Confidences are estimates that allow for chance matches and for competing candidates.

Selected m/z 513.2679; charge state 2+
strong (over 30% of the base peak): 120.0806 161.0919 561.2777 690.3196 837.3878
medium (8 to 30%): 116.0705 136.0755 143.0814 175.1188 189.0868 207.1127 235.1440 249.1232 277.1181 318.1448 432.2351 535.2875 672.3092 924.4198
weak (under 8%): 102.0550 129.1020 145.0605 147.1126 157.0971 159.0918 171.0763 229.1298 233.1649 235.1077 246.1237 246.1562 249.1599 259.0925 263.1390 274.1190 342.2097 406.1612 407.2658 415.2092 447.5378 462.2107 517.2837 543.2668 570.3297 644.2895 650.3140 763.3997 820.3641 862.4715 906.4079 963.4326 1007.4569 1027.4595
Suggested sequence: YVIDPGFSK
Posterior probability: 0.99
Mods: none | Molecular formula: C49H72N10O14 | Intensity explained: 19% | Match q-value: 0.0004 | Observed mass: 1024.521 Da | Residues the ladder does not order: P5-S8
Fragment matches:
120.0806,imm F
129.1020,y1-H2O
136.0755,imm Y
147.1126,y1
235.1440,a2
263.1390,b2
535.2875,y5
650.3140,y6
763.3997,y7
862.4715,y8

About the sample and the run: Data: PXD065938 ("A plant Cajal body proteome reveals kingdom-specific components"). The sample was obtained from Nicotiana benthamiana. Sample details: material: leaf nuclear fractions and isolated Cajal bodies; extract: fluorescence-activated sorted nuclei and particles, crosslink reversed; method: label-free, Orbitrap Exploris 480, top20 HCD; pooled peak list. Digestion protease: trypsin. Note that fragments of known charge are reported as if singly charged.